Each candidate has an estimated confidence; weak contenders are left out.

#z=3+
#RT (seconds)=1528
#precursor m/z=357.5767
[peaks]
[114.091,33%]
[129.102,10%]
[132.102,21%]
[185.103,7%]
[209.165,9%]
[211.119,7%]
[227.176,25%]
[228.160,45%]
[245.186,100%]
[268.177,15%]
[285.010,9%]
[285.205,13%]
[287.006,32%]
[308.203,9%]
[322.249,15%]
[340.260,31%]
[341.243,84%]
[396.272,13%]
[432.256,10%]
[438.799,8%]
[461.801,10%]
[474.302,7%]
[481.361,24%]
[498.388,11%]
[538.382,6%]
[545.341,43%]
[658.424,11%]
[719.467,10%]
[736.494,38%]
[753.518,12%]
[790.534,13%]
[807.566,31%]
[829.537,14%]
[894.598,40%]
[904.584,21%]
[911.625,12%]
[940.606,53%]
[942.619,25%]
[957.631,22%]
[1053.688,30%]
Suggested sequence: KRKLARVSL
Conf.: 99%
Lower-ranked matches: nothing close
Modifications: none
Elemental formula: C47H91N17O11
Calculated mass: 1069.7084 Da
Precursor error: -0.1 ppm
Intensity explained: 26%
Bonds covered: 7 of 8
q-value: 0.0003
Protein: Regulation of nuclear pre-mRNA domain-containing protein 1A (RPRD1A, Q96P16)
Protein positions: 266-274
Neutral mass: 1069.708 Da
Order taken from the database: V7-S8
Labelled peaks:
ion	m/z
y1-H2O	114.09
y1	132.10
b2-NH3	268.18
b2	285.21
b3-NH3	396.27
b8-NH3(2+)	461.80
y4	474.30
y5	545.34
y6	658.42
b6-NH3	736.49
b6	753.52
y8	942.62

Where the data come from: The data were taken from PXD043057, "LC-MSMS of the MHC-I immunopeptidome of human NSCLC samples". In terms of species, the sample is from Homo sapiens. Sample details: material: lung tumor tissue; clinical group: non-small cell lung carcinoma; extract: MHC class I immunoprecipitation (W6/32), eluted peptides. Keep in mind that nobody digested this sample with a protease before measuring it. The instrument in this experiment was orbitrap.